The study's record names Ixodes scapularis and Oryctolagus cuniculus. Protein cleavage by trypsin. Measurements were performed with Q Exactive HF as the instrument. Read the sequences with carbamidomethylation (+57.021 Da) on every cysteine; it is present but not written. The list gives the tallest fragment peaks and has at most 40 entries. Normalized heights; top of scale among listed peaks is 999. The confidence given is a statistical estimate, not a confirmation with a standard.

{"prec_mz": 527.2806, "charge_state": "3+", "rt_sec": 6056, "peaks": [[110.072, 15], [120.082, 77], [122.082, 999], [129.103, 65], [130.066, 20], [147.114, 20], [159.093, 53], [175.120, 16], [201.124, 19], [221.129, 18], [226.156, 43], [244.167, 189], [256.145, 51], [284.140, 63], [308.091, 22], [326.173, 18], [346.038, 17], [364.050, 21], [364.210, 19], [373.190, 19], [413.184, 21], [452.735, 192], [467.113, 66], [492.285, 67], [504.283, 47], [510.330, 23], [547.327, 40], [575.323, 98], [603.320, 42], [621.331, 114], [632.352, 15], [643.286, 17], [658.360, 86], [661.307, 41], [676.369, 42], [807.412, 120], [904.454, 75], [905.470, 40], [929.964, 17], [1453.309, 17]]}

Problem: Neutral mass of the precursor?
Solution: Using (m/z − 1.00728) × 3, the mass is 1578.820 Da.

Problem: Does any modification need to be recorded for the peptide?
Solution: No, nothing to report.

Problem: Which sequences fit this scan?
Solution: KFDLATPWETFPK
ID confidence: almost certain

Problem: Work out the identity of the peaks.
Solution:
y7^2: 452.735
y2: 244.167
y6: 807.412
y5: 621.331
b5: 575.323
b6-H2O: 658.360
Imm-F: 120.082
y7: 904.454
y4: 492.285
y1-H2O: 129.103
internal-PW: 284.140
Imm-W: 159.093
internal-PW-CO: 256.145
b4: 504.283
y2-H2O: 226.156
b6: 676.369
y5-H2O: 603.320
internal-PWETF: 661.307
a5: 547.327
internal-PWE: 413.184
y1: 147.114
b3-H2O: 373.190

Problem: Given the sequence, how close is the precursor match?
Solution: The theoretical m/z is 527.2767, which gives an error of +7.4 ppm.